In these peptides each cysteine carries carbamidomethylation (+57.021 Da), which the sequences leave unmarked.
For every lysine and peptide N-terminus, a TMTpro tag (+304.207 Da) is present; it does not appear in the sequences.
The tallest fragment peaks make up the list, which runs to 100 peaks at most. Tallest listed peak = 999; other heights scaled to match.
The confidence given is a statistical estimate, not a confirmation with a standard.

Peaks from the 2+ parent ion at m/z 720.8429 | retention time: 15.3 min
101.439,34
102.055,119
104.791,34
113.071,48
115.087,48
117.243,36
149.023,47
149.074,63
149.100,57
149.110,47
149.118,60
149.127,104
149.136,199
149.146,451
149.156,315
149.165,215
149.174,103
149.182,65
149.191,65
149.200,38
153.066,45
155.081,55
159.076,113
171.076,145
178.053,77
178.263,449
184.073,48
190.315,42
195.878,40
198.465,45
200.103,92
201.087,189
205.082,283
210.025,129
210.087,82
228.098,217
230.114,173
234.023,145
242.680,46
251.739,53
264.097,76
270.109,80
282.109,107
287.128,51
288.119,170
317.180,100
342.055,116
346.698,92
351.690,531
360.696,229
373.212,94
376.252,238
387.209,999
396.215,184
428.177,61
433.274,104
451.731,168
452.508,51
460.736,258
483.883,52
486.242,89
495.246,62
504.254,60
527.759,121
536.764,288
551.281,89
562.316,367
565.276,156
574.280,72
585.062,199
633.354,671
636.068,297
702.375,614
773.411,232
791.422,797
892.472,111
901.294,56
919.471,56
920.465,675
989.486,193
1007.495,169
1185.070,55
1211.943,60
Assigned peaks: 205.08 = y2 | 376.25 = b1 | 433.27 = b2 | 562.32 = b3 | 633.35 = b4 | 791.42 = b6 | 920.47 = b7 | 1007.50 = b8 | 702.38 = b5-H2O | 773.41 = b6-H2O | 989.49 = b8-H2O | 892.47 = a7 | 200.10 = int. GAA | 230.11 = int. ASA | 270.11 = int. EAS-H2O | 288.12 = int. EAS | 102.06 = immonium E
Peptide call: AGEASAESTGAAD [99%]
Modified residues: only the fixed ones
Molecular formula: C51[13C]7H94N14[15N]2O26
Theoretical neutral mass: 1439.6701 Da
Error: +0.8 ppm
Backbone bonds with an ion: 8 of 12
From protein: Brain acid soluble protein 1 (Basp1, Q91XV3)
Protein positions: 124-136
Taxon: Mus musculus
Neutral mass: 1439.671 Da
Stretches of unproven order: S5-A6, T9-A11, A12-D13

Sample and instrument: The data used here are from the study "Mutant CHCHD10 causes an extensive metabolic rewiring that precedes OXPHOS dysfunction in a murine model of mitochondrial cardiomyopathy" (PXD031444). The sample comes from Mus musculus. Conditions of this sample: material: heart. Enzyme used for proteolysis: trypsin. The spectra come from Orbitrap Fusion Lumos, and fragmentation was by HCD.